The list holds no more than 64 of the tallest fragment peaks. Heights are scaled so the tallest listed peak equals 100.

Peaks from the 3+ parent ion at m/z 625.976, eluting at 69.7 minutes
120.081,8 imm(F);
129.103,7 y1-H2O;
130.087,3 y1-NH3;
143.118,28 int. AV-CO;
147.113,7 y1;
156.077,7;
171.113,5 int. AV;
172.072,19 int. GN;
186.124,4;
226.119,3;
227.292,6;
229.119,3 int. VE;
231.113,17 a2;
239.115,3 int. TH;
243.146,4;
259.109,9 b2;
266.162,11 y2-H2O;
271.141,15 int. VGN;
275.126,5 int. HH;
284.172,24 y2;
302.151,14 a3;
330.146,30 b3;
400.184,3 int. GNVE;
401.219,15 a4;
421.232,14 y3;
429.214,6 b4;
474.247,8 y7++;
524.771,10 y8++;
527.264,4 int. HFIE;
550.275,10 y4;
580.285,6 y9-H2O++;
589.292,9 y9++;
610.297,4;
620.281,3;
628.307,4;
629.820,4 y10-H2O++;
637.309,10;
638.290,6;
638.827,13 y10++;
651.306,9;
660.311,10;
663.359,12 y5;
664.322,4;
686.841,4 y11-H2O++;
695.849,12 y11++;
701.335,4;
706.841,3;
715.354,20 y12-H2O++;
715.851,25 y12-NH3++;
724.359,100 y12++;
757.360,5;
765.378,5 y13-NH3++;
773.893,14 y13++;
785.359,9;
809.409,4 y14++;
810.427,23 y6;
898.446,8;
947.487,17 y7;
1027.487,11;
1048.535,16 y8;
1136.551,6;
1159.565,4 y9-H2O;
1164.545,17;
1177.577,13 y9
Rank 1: [-18.0106]-EFAVGNVETHFIEHHK
Confidence: more likely than not
Alternative assignments: none
Observed mass: 1874.906 Da

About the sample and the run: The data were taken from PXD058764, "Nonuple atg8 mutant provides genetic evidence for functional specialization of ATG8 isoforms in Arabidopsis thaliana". Sample organism: Arabidopsis thaliana. The study tests whether the nine ATG8 isoforms of Arabidopsis thaliana have specialised functions, using a nonuple atg8 mutant complemented with single isoforms. Proximity labelling proteomics (TurboID fused to ATG8A or ATG8H, with TurboID alone as control) in seedlings under nitrogen starvation or control medium identifies isoform-specific interactors. Protein cleavage by trypsin. MS/MS on Orbitrap Exploris 480, fragmentation by HCD.